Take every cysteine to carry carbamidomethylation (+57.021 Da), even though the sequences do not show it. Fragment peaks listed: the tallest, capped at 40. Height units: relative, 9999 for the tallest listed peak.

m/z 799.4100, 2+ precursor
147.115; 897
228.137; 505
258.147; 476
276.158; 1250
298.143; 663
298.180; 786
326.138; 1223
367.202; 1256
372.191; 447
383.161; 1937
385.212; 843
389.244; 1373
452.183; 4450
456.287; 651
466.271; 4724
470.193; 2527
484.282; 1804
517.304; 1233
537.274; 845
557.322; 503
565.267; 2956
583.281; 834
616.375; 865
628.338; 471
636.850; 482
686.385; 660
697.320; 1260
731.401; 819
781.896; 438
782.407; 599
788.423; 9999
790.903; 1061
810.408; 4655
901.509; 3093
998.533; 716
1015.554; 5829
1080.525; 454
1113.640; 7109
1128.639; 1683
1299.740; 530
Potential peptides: {"[Gln->pyro-Glu]-QDVGSLNIGDVQLEK": "very high, 99%"}
Modifications: cyclisation to pyroglutamate on the N-terminus | Precursor error: +3.7 ppm | Backbone bonds with an ion: 13 of 14 | Protein match: B-cell antigen receptor complex-associated protein alpha chain (CD79A, P11912) | Position in protein: 211-225 | Protein's organism: Homo sapiens | Order not fixed by the main ion series: Q1-D2
Annotated peaks:
147.115 y1+
228.137 internal LN
258.147 y2-H2O+
276.158 y2+
298.143 a3+
326.138 b3+
372.191 internal GSLN
383.161 b4+
385.212 internal IGDV
389.244 y3+
452.183 b5-H2O+
470.193 b5+
517.304 y4+
565.267 b6-H2O+
583.281 b6+
616.375 y5+
628.338 y12-NH3++
636.850 y12++
686.385 y13++
697.320 b7+
731.401 y6+
788.423 y7+
790.903 parent-NH3++
810.408 b8+
901.509 y8+
998.533 y9-NH3+
1015.554 y9+
1128.639 y10+

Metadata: The sample analysed here came from Homo sapiens. Fragmentation | HCD.